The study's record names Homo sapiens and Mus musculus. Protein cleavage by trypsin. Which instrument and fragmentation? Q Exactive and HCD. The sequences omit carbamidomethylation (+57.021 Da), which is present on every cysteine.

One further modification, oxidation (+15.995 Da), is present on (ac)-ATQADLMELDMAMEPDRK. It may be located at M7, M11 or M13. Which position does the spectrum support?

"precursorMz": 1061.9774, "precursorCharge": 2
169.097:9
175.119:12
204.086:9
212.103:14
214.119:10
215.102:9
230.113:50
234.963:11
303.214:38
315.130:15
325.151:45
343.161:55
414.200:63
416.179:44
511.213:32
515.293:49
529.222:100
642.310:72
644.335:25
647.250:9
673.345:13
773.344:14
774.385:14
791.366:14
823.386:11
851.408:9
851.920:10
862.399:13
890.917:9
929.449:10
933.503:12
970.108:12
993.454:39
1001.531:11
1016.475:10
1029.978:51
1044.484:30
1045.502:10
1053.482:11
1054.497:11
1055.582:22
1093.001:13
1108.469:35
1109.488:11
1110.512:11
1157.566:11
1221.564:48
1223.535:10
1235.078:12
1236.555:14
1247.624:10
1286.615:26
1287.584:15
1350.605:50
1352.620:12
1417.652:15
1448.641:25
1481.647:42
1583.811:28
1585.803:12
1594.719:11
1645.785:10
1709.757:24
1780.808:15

Result: site M13, (ac)-ATQADLMELDMAM(ox)EPDRK. Ion(s) y6 at 791.366 and y7 at 862.399: match for M13, no match for M11. Checked against y8 at 993.454, y10 at 1221.564 and y11 at 1350.605: M13 fits, no fit for M7.

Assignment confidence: 0.99
Peak identities:
- int. TQ-H2O, 212.10
- b2, 215.10
- int. TQ, 230.11
- y2, 303.21
- int. QAD, 315.13
- b3-H2O, 325.15
- b3, 343.16
- b4, 414.20
- int. TQAD, 416.18
- b5-H2O, 511.21
- y4, 515.29
- b5, 529.22
- b6, 642.31
- y5, 644.34
- b7, 773.34
- y6, 791.37
- y7, 862.40
- y15++, 890.92
- y8-CH4SO, 929.45
- y8, 993.45
- parent-CH4SO++, 1029.98
- y9-CH4SO, 1044.48
- parent-NH3++, 1053.48
- y9, 1108.47
- y10-CH4SO, 1157.57
- y10, 1221.56
- y11, 1350.61
- y12-CH4SO, 1417.65
- y12, 1481.65
- y13, 1594.72
- y14, 1709.76
- y15, 1780.81